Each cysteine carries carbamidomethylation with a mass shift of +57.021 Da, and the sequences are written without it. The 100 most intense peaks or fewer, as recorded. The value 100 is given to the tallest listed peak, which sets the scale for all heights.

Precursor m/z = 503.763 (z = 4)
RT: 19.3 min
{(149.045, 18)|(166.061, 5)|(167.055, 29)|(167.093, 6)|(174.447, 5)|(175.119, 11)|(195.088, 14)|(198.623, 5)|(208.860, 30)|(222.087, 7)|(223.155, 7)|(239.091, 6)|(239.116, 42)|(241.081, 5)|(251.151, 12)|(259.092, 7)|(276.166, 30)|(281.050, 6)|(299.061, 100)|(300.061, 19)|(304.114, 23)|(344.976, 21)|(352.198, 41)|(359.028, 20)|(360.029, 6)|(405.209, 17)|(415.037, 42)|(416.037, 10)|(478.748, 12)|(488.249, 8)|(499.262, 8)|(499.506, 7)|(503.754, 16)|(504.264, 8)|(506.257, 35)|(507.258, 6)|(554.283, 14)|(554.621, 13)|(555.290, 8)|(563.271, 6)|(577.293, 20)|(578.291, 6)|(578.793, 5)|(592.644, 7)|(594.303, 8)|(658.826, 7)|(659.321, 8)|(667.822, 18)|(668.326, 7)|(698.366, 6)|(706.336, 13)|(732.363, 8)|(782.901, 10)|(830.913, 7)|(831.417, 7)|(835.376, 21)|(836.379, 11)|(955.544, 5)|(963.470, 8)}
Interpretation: THLPTKEEIKEEATETR (prob. 0.99)
Share of listed intensity explained: 46%
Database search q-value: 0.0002
Residues whose order the peaks leave open: T1-H2, P4-T5, E7-I9
Explained peaks:
  175.119 y1
  223.155 internal HL-CO
  239.116 b2
  241.081 internal EE-H2O
  251.151 internal HL
  259.092 internal EE
  276.166 y2
  352.198 b3
  405.209 y3
  488.249 y12+++
  499.262 p-H2O++++
  499.506 p-NH3++++
  506.257 y4
  507.258 y4 M+1
  554.283 y14+++
  554.621 y14+++ M+1
  577.293 y5
  578.291 y5 M+1
  594.303 y10-H2O++
  658.826 y11-H2O++
  667.822 y11++
  668.326 y11++ M+1
  698.366 internal PTKEEI
  706.336 y6
  830.913 y14++
  831.417 y14++ M+1
  835.376 y7
  836.379 y7 M+1
  963.470 y8

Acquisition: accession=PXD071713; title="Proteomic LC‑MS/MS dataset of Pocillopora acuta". Sampled organism(s): Pocillopora acuta. Sample conditions: material: whole larvae (pool of 10); time: stage 4 settler. For digestion, trypsin was used. Run on Q Exactive HF, fragmented with HCD.